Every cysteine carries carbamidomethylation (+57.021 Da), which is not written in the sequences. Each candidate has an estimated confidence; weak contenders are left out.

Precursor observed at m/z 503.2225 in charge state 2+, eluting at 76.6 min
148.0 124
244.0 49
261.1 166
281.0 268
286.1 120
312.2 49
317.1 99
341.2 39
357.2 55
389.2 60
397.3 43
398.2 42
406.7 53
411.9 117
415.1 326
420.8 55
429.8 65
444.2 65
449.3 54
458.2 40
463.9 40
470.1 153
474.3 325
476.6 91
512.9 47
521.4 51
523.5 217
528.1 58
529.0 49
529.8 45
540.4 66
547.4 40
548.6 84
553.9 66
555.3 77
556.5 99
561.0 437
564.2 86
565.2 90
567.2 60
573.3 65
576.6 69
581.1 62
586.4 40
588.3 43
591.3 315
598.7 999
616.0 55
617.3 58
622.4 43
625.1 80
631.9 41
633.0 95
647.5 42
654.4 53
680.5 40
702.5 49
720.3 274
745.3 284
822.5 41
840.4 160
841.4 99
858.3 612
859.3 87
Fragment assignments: y_1 +E = 148.0; y_2 +L = 261.1; y_3 +Q = 389.2; y_5 +SD = 591.3; y_6 +E = 720.3; b_3 +DGI = 286.1; b_4 +E = 415.1; b_6 +SD = 617.3; b_7 +Q = 745.3; b_8 +L = 858.3; b_8-18 = 840.4; b_8-18 13C = 841.4; b_8 13C = 859.3
Peptide call: DGIESDQLE [confident, 99%]
Formula: C40H64N10O20
Mass error: +0.6 ppm
Bond coverage: 5 of 8
Measured neutral mass: 1004.430 Da
Residues the ladder does not order: D1-I3, S5-D6

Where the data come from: Sample source (organism): Schizosaccharomyces pombe OY26. Conditions of this sample: strain: oy26; material: whole cell lysate; extract: in-gel digest with AspN. The proteins underwent Asp-N digestion. Spectra from LTQ Orbitrap Elite, fragmentation method CID. Expect fragment mass errors of up to 0.5 m/z.